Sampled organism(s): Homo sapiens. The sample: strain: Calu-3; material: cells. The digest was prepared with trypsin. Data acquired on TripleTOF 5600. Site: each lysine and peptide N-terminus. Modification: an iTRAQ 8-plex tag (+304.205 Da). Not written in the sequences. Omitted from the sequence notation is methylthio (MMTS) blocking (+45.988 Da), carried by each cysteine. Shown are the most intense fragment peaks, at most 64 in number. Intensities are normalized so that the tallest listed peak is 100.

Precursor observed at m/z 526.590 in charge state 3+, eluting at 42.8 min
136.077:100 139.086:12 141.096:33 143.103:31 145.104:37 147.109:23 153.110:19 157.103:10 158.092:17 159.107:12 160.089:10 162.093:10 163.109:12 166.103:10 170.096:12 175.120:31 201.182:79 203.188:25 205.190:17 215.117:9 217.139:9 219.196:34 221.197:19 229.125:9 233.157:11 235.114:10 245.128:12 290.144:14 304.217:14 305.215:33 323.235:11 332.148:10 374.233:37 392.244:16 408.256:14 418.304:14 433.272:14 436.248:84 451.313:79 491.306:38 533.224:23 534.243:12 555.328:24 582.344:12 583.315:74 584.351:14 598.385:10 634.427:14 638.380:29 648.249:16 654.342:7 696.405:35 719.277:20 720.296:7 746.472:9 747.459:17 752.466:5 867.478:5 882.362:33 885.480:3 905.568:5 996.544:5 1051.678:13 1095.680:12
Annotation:
| m/z | ion |
|---|---|
| 175.120 | y1 +R |
| 290.144 | y2 +D |
| 533.224 | y4 +NE |
| 648.249 | y5 +D |
| 719.277 | y6 +A |
| 882.362 | y7 +Y |
| 436.248 | b1 +M |
| 583.315 | b2 +F |
| 696.405 | b3 +L |
| 158.092 | y1-NH3 |
| 408.256 | a1 |
| 555.328 | a2 |
| 136.077 | imm. Y |
Proposed peptide: MFLYADNEDR
Est. probability: 99%
Modifications: only the fixed ones
Molecular formula: C62[13C]7H104N17[15N]O22S
Calculated monoisotopic mass: 1576.7498 Da
Bonds covered: 8 of 9
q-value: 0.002
Protein: Vacuolar protein sorting-associated protein VTA1 homolog (VTA1, Q9NP79)